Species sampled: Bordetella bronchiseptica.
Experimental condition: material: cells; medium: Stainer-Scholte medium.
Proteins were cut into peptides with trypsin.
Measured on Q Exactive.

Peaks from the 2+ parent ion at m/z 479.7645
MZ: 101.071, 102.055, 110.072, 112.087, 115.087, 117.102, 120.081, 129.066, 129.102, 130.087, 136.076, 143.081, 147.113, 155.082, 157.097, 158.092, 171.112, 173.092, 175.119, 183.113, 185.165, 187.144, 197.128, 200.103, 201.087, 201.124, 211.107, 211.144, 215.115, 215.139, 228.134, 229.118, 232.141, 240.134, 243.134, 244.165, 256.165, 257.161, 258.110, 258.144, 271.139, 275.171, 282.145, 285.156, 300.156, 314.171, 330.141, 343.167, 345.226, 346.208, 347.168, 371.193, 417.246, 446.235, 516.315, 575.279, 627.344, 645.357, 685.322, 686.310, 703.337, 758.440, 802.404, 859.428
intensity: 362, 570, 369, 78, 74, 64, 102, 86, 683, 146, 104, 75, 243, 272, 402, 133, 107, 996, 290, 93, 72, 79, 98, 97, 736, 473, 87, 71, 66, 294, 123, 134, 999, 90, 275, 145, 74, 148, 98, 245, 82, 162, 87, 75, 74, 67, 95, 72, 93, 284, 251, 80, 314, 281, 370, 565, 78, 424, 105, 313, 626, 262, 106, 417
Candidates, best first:
  AEIEVAAQK | 99%
PTMs: none; Calculated mass: 957.5131 Da; Share of listed intensity explained: 43%; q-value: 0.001; Source protein: 4-hydroxy-tetrahydrodipicolinate reductase (dapB, Q7WGH5); Protein positions: 111-119; Protein's organism: Bordetella bronchiseptica; Neutral mass: 957.514 Da; Order not shown by the fragments: A1-E2
Peak annotations:
ion	m/z
imm. Q	101.07
imm. E	102.06
y1-H2O+	129.10
y1-NH3+	130.09
y1+	147.11
a2+	173.09
b2+	201.09
y2-H2O+	257.16
y2-NH3+	258.14
internal AAQ	271.14
y2+	275.17
internal EVA-H2O	282.15
internal EVA	300.16
b3+	314.17
y3+	346.21
internal EVAA	371.19
y4+	417.25
y5+	516.32
y6-H2O+	627.34
y6+	645.36
y7+	758.44
Probably co-isolated: VGVQEVDGR, 2+, precursor 479.75. Ions: b2+ 157.10, y1+ 175.12, y2+ 232.14, b3+ 256.17, y3+ 347.17, y4+ 446.24, y5+ 575.28, y6+ 703.34, y7+ 802.40, y8+ 859.43